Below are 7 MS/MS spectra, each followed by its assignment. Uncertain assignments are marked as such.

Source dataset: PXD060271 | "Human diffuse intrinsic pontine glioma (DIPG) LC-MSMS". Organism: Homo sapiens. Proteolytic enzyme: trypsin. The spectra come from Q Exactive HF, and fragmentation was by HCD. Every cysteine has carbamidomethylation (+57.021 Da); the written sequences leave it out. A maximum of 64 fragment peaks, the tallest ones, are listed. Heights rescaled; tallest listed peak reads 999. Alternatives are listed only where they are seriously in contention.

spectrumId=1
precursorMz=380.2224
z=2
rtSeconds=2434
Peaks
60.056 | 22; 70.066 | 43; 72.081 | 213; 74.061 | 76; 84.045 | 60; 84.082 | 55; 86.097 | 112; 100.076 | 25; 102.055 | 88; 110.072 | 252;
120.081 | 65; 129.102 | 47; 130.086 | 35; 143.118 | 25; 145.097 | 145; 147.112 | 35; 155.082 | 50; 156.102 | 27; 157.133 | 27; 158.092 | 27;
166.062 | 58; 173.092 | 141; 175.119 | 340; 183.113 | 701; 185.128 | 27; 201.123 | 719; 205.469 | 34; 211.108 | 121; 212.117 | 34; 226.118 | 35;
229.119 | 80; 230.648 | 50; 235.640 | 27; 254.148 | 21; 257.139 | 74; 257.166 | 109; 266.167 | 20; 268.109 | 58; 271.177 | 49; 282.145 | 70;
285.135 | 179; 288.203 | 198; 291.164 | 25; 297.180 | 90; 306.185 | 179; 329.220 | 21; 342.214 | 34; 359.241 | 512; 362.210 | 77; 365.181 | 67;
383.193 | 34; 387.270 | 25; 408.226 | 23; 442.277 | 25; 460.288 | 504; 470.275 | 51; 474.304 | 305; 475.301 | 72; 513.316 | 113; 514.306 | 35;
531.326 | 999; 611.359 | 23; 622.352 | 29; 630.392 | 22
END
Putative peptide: EVATAIR - probable
Mods: none | Bonds covered: 6 of 6
What each peak is: y1 = 175.119 | y2 = 288.203 | y3 = 359.241 | y4 = 460.288 | y4²⁺ = 230.648 | y5 = 531.326 | y5²⁺ = 266.167 | y6 = 630.392 | b2 = 229.119 | y1-NH3 = 158.092 | y2-NH3 = 271.177 | y3-NH3 = 342.214 | y4-H2O = 442.277 | y5-H2O = 513.316 | b2-H2O = 211.108 | b3-H2O = 282.145 | b4-H2O = 383.193 | a1 = 102.055 | a2 = 201.123 | internal-AT-CO = 145.097 | internal-AT-H2O = 155.082 | internal-AI-CO = 157.133 | internal-AT = 173.092 | internal-AI = 185.128 | imm V = 72.081 | imm T = 74.061 | imm E-H2O = 84.045 | imm L/I = 86.097

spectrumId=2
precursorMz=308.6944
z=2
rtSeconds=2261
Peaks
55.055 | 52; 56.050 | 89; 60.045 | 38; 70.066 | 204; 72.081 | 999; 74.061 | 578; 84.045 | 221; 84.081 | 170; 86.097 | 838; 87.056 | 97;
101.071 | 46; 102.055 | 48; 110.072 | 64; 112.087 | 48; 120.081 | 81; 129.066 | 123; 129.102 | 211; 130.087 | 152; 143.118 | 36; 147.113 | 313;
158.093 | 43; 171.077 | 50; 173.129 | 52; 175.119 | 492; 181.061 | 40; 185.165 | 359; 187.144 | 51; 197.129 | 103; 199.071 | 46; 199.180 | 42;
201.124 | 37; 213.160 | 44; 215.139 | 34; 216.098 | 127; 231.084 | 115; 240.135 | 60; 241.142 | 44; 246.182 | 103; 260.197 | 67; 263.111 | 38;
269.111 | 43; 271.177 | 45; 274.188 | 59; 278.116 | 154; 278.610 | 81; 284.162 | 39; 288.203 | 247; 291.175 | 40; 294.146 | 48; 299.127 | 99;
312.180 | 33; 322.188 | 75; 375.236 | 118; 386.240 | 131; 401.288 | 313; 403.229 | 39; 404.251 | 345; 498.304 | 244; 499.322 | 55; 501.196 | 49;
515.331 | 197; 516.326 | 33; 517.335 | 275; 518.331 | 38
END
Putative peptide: unidentified

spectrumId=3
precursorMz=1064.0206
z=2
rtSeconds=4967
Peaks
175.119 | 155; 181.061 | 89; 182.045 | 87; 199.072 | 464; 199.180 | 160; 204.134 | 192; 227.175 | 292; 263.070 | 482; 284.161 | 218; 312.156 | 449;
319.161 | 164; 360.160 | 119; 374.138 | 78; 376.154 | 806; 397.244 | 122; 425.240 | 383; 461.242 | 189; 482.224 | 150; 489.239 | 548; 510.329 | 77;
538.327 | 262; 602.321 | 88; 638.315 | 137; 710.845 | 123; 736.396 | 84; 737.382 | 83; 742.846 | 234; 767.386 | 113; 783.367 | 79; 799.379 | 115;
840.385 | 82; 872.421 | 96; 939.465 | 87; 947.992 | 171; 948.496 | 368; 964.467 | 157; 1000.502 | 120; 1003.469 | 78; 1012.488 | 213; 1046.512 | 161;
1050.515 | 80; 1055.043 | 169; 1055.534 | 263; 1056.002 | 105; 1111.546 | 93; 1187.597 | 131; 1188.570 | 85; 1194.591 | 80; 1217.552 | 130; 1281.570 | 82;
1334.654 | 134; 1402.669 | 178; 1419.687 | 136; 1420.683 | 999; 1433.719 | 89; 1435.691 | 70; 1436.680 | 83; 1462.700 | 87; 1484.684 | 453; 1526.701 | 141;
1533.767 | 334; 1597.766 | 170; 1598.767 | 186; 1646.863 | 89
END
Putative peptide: unknown

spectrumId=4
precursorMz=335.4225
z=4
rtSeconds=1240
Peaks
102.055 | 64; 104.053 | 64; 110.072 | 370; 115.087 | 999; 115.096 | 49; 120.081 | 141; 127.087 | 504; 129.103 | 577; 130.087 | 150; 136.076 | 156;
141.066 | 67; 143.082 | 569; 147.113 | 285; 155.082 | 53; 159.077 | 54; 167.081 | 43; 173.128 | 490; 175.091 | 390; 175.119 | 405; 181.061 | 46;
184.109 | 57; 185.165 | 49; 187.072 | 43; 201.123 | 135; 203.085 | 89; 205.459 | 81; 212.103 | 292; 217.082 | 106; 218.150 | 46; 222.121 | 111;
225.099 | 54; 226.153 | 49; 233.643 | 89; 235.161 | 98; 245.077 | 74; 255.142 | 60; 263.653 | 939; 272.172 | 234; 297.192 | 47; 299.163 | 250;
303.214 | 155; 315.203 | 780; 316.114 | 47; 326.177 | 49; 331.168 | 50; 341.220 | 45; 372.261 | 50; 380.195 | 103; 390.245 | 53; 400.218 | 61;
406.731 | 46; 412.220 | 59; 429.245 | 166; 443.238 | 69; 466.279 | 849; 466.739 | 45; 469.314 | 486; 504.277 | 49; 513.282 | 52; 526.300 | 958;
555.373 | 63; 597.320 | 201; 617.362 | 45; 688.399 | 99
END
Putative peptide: HSSSQHFQKPR - favoured
What each peak is: y1 = 175.119 | y2 = 272.172 | y6²⁺ = 406.731 | b2 = 225.099 | y2-NH3 = 255.142 | prec-NH3⁴⁺ = 331.168 | imm H = 110.072 | imm F = 120.081

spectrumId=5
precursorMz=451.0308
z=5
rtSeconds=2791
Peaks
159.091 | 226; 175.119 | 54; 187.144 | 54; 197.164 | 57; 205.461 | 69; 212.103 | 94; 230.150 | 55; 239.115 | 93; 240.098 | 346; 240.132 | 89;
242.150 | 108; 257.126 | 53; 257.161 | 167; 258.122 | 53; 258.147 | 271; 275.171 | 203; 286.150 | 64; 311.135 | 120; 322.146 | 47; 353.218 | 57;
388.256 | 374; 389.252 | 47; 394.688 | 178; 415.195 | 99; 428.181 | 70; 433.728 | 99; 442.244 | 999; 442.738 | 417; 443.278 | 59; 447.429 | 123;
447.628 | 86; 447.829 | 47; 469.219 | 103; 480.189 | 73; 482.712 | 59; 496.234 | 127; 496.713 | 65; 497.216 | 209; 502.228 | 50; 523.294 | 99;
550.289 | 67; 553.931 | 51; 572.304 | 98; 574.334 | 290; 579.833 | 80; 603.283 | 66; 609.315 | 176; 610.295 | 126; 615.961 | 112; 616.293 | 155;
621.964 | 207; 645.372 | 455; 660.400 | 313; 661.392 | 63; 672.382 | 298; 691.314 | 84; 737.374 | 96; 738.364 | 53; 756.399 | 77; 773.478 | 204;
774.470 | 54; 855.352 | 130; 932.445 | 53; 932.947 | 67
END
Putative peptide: REESTHDHTIERPAFGIQK - secure
Mods: none | Bonds covered: 12 of 18
What each peak is: y2 = 275.171 | y3 = 388.256 | y9²⁺ = 523.294 | y10²⁺ = 579.833 | y13²⁺ = 756.399 | y14³⁺ = 550.289 | b2 = 286.150 | b3 = 415.195 | b4 = 502.228 | b5 = 603.283 | b7 = 855.352 | b7²⁺ = 428.181 | b8²⁺ = 496.713 | b14³⁺ = 553.931 | b16²⁺ = 932.445 | b16³⁺ = 621.964 | y2-H2O = 257.161 | y2-NH3 = 258.147 | prec-H2O⁵⁺ = 447.429 | prec-NH3⁵⁺ = 447.628 | prec-NH3⁵⁺ isotope = 447.829 | b16²⁺ isotope = 932.947

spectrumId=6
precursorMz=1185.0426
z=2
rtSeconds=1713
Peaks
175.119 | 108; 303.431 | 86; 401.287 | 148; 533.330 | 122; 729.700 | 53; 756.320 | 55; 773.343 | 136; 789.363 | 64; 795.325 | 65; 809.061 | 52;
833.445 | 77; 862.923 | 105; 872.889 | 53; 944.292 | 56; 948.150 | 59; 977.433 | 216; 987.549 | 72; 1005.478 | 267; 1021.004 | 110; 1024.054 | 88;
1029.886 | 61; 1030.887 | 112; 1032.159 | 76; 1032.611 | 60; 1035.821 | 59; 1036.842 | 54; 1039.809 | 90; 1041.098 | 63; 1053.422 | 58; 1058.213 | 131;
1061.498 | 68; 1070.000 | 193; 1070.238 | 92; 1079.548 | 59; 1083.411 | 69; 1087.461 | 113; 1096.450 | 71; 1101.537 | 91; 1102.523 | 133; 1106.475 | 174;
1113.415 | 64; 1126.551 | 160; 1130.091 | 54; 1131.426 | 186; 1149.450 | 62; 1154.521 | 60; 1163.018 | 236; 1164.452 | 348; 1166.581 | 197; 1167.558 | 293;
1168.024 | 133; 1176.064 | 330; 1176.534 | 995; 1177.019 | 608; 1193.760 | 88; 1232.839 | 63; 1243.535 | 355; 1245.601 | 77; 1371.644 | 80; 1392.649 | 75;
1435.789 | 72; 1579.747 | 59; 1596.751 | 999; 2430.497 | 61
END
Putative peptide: TEEGNNKPQKHESTSSYNYR - secure
Mods: none | Bonds covered: 10 of 19
What each peak is: y1 = 175.119 | y6 = 789.363 | y8 = 977.433 | y9 = 1106.475 | y10 = 1243.535 | y11 = 1371.644 | y13 = 1596.751 | y14²⁺ = 862.923 | y17²⁺ = 1005.478 | y18²⁺ = 1070.000 | b7 = 773.343 | b10 = 1126.551 | b12 = 1392.649 | b7-NH3 = 756.320 | b11-H2O = 1245.601 | prec-NH3²⁺ = 1176.534

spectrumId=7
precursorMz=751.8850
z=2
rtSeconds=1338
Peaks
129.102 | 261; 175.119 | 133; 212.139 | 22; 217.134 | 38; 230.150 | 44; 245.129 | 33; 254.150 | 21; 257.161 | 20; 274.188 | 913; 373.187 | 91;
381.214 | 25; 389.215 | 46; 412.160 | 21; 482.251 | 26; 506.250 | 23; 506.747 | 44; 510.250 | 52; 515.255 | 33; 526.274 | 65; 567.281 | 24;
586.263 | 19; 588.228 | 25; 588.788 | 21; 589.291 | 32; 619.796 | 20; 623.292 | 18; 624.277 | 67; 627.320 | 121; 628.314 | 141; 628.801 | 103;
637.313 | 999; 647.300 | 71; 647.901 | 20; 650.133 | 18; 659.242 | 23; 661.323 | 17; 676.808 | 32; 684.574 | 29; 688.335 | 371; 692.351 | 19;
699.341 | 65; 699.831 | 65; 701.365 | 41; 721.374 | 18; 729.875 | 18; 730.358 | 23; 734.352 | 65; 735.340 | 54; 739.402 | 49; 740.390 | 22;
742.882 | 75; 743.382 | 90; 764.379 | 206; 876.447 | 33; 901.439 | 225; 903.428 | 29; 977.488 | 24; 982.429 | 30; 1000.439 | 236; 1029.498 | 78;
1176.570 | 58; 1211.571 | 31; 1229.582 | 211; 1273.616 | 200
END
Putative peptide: TKPFQHHTHDVR - secure
Mods: none | Bonds covered: 11 of 11
What each peak is: y1 = 175.119 | y2 = 274.188 | y3 = 389.215 | y4 = 526.274 | y5 = 627.320 | y6 = 764.379 | y7 = 901.439 | y8 = 1029.498 | y8²⁺ = 515.255 | y9 = 1176.570 | y9²⁺ = 588.788 | y10 = 1273.616 | y10²⁺ = 637.313 | y11²⁺ = 701.365 | b2 = 230.150 | b7 = 876.447 | b8 = 977.488 | b10 = 1229.582 | y2-NH3 = 257.161 | y8-H2O²⁺ = 506.250 | y10-H2O²⁺ = 628.314 | y10-NH3²⁺ = 628.801 | y11-H2O²⁺ = 692.351 | b2-H2O = 212.139 | b6-H2O = 721.374 | b10-H2O = 1211.571 | prec-H2O²⁺ = 742.882 | internal-PF-CO = 217.134 | internal-PF = 245.129 | internal-PFQ = 373.187 | internal-PFQH = 510.250 | prec-H2O²⁺ isotope = 743.382